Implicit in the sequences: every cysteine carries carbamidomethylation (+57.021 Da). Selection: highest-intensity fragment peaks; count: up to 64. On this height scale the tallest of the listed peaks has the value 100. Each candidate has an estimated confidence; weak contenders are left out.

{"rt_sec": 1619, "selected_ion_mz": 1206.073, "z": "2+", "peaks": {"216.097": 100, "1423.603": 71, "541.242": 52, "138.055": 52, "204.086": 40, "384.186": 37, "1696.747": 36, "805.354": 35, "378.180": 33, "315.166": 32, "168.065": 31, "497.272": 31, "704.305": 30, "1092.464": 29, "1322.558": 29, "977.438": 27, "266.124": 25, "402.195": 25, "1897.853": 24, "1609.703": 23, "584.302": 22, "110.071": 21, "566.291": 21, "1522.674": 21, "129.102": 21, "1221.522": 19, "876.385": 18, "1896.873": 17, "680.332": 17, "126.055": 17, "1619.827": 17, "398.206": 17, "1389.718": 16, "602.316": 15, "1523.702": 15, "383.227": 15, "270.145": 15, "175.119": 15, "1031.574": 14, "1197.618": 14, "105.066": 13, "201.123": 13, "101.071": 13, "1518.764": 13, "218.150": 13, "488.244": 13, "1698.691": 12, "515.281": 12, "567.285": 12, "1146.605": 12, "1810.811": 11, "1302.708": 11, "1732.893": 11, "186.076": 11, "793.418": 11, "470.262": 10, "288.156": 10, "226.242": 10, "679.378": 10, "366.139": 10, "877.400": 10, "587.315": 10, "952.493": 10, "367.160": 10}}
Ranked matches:
1. SQVSLSLSSVTTEDTATYYCAK (high)
Modifications: only the fixed ones
Formula: C102H163N25O40S
Matched intensity: 55%
Cleavages seen: 18 of 21
Fragment ions: 218.150 (y2+), 378.180 (y3+), 541.242 (y4+), 704.305 (y5+), 805.354 (y6+), 876.385 (y7+), 977.438 (y8+), 1092.464 (y9+), 1322.558 (y11+), 1423.603 (y12+), 1522.674 (y13+), 1609.703 (y14+), 1696.747 (y15+), 216.097 (b2+), 315.166 (b3+), 402.195 (b4+), 515.281 (b5+), 602.316 (b6+), 129.102 (y1-H2O+), 201.123 (y2-NH3+), 384.186 (b4-H2O+), 497.272 (b5-H2O+), 584.302 (b6-H2O+), 270.145 (int SLS-H2O), 288.156 (int SLS), 101.071 (imm Q)

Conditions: The protease here was trypsin. Tandem mass spectra were obtained on Orbitrap Exploris 480.